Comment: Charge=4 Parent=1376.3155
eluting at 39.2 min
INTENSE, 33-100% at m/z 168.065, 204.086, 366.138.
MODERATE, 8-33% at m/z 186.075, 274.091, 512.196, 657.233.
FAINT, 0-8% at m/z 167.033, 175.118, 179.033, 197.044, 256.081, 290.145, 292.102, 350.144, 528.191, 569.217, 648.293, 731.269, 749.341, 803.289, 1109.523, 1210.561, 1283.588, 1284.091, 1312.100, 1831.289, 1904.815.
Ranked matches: no reliable match

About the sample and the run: Digestion was done with trypsin. Fragmentation method: HCD.